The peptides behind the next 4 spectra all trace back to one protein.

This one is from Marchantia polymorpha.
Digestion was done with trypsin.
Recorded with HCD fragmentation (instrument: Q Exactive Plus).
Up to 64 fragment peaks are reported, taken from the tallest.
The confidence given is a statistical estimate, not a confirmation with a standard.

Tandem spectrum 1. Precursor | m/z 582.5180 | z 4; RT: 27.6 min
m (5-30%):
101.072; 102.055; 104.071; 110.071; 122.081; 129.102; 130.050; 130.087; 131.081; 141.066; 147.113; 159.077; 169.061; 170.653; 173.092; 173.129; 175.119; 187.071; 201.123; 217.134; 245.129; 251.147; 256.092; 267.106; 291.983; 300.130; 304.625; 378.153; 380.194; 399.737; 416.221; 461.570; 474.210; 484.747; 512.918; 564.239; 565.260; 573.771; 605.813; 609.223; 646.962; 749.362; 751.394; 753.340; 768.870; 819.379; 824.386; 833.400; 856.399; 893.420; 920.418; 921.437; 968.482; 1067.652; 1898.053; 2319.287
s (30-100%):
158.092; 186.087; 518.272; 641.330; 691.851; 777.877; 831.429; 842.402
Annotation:
y1	175.119
y8	831.429
y8^2+	416.221
y9	968.482
y9^2+	484.747
y11^2+	605.813
y12^2+	641.330
y13^2+	691.851
y13^3+	461.570
y14^2+	749.362
y15^2+	777.877
y16^2+	842.402
y18^2+	921.437
b2	186.087
b3	300.130
y15-H2O^2+	768.870
y16-H2O^2+	833.400
b2-NH3	169.061
a2	158.092
internal GT-CO	131.081
internal GT-H2O	141.066
internal GT	159.077
internal TA	173.092
internal AD	187.071
internal ELH	380.194
E immonium	102.055
H immonium	110.071
Call: NANADGTEGDTAELHPASESGKR
Estimated probability: 0.99

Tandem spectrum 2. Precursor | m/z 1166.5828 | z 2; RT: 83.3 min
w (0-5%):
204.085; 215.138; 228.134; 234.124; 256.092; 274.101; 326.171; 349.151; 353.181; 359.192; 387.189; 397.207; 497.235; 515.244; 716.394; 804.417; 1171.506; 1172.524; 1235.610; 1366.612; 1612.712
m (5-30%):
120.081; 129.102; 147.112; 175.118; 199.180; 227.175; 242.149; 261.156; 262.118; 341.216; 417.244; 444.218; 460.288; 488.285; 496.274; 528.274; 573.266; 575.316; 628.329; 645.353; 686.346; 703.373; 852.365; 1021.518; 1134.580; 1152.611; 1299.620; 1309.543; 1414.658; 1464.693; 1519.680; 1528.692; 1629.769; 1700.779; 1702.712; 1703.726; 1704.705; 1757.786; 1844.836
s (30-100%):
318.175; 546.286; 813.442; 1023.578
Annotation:
y1	147.112
y2	261.156
y3	318.175
y4	417.244
y5	546.286
y6	645.353
y7	716.394
y8	813.442
y10	1023.578
y11	1152.611
y15	1629.769
b2	227.175
b3	341.216
b4	488.285
b5	575.316
b7	703.373
b8	804.417
y1-H2O	129.102
y5-H2O	528.274
y6-NH3	628.329
b7-NH3	686.346
a2	199.180
a4	460.288
precursor-CH4SO^2+	1134.580
internal LN	228.134
internal NF-CO	234.124
internal NF	262.118
internal NFS	349.151
internal PAVE	397.207
internal PAVEV	496.274
F immonium	120.081
Call: LLNFSGATNDM(ox)EPLPAVEVGNK
Estimated probability: 0.99

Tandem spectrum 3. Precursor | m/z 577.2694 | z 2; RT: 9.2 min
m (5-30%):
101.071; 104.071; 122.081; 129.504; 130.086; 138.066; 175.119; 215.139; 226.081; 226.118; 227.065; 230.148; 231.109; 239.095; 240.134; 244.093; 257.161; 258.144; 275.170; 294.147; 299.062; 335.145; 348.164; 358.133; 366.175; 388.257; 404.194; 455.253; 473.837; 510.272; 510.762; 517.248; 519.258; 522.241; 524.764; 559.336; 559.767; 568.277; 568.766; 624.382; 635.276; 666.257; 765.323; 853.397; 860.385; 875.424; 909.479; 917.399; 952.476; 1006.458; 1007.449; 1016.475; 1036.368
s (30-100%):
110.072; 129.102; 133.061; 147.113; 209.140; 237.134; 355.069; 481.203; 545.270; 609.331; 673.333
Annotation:
y1	147.113
y2	294.147
y4	519.258
y6	673.333
y8	917.399
y9	1016.475
b2	237.134
b3	366.175
b4	481.203
b6	635.276
b8	860.385
y1-H2O	129.102
y1-NH3	130.086
y2-CH4SO	230.148
y3-H2O	404.194
y6-CH4SO	609.331
y8-CH4SO	853.397
y9-CH4SO	952.476
b3-H2O	348.164
a2	209.140
precursor-CH4SO^2+	545.270
internal PQ	226.118
Q immonium	101.071
H immonium	110.072
Call: HVEDPGPQM(ox)K
Estimated probability: 0.99
Apparently also in the isolation window: DQNGNHVIQK (2+), giving b2 244.093, y2 275.170, b3 358.133, y3 388.257, y5 624.382, b6 666.257, b7 765.323

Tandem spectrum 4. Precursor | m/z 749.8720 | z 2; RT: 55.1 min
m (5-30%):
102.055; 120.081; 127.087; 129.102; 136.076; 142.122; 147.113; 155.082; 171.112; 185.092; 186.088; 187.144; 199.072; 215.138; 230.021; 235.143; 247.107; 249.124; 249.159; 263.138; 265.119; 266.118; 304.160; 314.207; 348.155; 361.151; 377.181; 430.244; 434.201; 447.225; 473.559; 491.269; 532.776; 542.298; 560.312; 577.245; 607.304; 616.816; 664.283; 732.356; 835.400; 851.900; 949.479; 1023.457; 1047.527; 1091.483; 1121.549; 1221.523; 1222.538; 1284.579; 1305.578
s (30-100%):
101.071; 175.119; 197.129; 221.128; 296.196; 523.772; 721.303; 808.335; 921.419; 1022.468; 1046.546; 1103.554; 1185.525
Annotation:
y1	175.119
y4	577.245
y5	664.283
y6	721.303
y6^2+	361.151
y7	808.335
y8	921.419
y9	1022.468
y10	1185.525
b2	215.138
b3	314.207
b2-H2O	197.129
b3-H2O	296.196
b5-H2O	560.312
a2	187.144
internal VY-CO	235.143
internal YT-H2O	247.107
internal VY	263.138
internal YT	265.119
Q immonium	101.071
Y immonium	136.076
Call: ITVYTISGSQNC(cam)R
Estimated probability: 0.99

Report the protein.
Uncharacterized protein (AXG93_2265s1120, A0A176WDM4).

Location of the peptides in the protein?
NANADGTEGDTAELHPASESGKR (102-124), HVEDPGPQMK (246-255), ITVYTISGSQNCR (258-270), LLNFSGATNDMEPLPAVEVGNK (474-495).

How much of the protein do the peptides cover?
The peptides include 68 of the 735 residues of the protein (9%).